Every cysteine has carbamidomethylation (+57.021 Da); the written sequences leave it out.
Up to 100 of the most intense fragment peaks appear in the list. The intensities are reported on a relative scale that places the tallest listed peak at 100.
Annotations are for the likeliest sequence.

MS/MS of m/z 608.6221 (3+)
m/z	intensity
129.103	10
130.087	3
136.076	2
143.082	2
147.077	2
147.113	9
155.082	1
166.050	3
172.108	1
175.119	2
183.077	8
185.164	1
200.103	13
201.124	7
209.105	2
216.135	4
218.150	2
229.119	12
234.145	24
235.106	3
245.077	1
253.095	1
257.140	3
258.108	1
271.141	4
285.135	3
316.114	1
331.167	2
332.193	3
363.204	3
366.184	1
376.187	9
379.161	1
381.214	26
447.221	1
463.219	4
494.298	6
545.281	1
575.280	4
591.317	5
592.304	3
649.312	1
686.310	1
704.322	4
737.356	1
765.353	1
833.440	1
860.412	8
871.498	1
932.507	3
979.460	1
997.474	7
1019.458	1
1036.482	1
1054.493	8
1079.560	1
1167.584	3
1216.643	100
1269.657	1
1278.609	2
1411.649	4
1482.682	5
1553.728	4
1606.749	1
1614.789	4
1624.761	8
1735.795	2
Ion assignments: y1-H2O 129.10, y1-NH3 130.09, y1 147.11, a2 172.11, b2-NH3 183.08, b2 200.10, y2-NH3 201.12, y2 218.15, int AAD 258.11, b3 271.14, int ADE 316.11, y3 332.19, y4 447.22, y6 575.28, y7-H2O 686.31, y7 704.32, y9 860.41, y10-H2O 979.46, y10 997.47, y11-H2O 1036.48, y11 1054.49, y12 1167.58, y13-H2O 1278.61, y14 1411.65, y15 1482.68, y16 1553.73, y17-H2O 1606.75, y17 1624.76, y18-NH3 1735.80
Top candidate: AQAAADELGHGVEGADNAK, 99%
PTMs: none; Calculated mass: 1822.8446 Da; Share of listed intensity explained: 34%; Cleavages seen: 14 of 18; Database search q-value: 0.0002; Protein match: Prephenate dehydrogenase (SRIMR7_29640, A0ABY3Z7M9); Taxon: Streptomyces rimosus; Precursor neutral mass: 1822.844 Da

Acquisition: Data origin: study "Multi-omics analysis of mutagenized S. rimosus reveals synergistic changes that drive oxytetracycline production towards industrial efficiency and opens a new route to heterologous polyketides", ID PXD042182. The specimen is from Streptomyces rimosus subsp. rimosus. Sample details: material: cells. Cleavage enzyme: trypsin. The experiment used Q Exactive HF as its mass spectrometer. Where isotope peaks gave a fragment's charge, it was converted to its singly charged m/z.